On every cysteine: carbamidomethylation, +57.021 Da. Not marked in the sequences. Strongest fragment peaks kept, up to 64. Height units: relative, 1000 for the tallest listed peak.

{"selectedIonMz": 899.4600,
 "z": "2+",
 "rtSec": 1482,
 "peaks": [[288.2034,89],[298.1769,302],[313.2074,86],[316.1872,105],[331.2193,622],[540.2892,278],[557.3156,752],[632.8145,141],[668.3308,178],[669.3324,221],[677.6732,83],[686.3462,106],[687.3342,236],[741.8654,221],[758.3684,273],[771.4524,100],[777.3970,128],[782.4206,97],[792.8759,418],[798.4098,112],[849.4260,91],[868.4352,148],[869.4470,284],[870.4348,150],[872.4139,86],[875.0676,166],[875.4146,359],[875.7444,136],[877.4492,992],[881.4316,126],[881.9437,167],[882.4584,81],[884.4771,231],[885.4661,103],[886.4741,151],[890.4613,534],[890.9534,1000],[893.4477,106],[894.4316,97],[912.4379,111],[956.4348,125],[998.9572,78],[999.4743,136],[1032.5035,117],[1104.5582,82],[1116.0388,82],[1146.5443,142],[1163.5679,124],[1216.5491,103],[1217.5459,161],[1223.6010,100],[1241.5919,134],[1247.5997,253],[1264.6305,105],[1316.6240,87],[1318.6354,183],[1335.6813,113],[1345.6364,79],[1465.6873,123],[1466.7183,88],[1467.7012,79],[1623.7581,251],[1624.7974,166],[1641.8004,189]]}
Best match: TTLFATNYSLEPERR 99%
Modifications: none; Theoretical neutral mass: 1796.9057 Da; Error: -0.1 ppm; Cleavages seen: 10 of 14; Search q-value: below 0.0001; Taxon: Myxococcus xanthus; Residues the ladder does not order: N7-Y8, P12-E13
Fragment ions:
331.2193 y2
557.3156 y4
686.3462 y5
886.4741 y7
1163.5679 y9
1264.6305 y10
632.8145 y10^2
1335.6813 y11
668.3308 y11^2
741.8654 y12^2
798.4098 y13^2
316.1872 b3
912.4379 b8
999.4743 b9
1241.5919 b11
1467.7012 b13
313.2074 y2-18
540.2892 y4-17
669.3324 y5-17
782.4206 y6-17
869.4470 y7-17
1032.5035 y8-17
1146.5443 y9-17
1247.5997 y10-17
1318.6354 y11-17
1465.6873 y12-17
298.1769 b3-18
894.4316 b8-18
1223.6010 b11-18
890.4613 p-18^2
890.9534 p-17^2

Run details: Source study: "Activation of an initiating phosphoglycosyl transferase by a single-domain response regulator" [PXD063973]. Source species: Myxococcus xanthus DK 1622. The sample: strain: DK1622 background; material: cells. Digestion of the proteins employed trypsin. Mass spectrometer: Orbitrap Exploris 480. Fragmentation method: HCD.